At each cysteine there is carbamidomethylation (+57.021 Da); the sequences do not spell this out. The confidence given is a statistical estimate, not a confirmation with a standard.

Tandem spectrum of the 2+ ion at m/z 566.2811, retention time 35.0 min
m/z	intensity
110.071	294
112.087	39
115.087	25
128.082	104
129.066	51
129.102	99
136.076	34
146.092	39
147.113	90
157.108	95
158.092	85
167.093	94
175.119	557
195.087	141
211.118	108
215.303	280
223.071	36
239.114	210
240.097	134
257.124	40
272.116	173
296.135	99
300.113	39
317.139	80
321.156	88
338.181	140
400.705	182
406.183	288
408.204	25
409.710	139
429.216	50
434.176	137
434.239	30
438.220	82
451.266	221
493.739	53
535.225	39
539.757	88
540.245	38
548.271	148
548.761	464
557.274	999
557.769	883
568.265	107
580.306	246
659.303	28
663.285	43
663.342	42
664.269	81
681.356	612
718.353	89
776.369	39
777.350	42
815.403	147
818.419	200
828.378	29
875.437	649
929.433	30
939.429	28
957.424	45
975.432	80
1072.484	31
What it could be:
1. QQGHTELYR (firm, 99%)
Modifications: none; Formula: C48H74N16O16; Theoretical neutral mass: 1130.5469 Da; Precursor mass error: +0.7 ppm; Matched intensity: 71%; Bonds covered: 7 of 8; Neutral mass: 1130.548 Da
Fragment ions: 110.071 is immonium H; 112.087 is immonium R-NH3; 136.076 is immonium Y; 157.108 is y1-H2O; 158.092 is y1-NH3; 167.093 is int GH-CO; 175.119 is y1; 195.087 is int GH; 239.114 is b2-H2O; 240.097 is b2-NH3; 257.124 is b2; 296.135 is b3-H2O; 321.156 is y2-NH3; 338.181 is y2; 400.705 is y6-H2O 2+; 409.710 is y6 2+; 429.216 is y7-H2O 2+; 434.176 is b4-NH3; 434.239 is y3-NH3; 438.220 is y7 2+; 451.266 is y3; 493.739 is y8-NH3 2+; 535.225 is b5-NH3; 557.274 is precursor-H2O 2+; 557.769 is precursor-NH3 2+; 580.306 is y4; 663.285 is b6-H2O; 663.342 is y5-H2O; 664.269 is b6-NH3; 681.356 is y5; 776.369 is b7-H2O; 777.350 is b7-NH3; 818.419 is y6; 875.437 is y7; 939.429 is b8-H2O

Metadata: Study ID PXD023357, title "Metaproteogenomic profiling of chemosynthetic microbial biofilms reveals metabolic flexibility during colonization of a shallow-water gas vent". The digest was prepared with trypsin.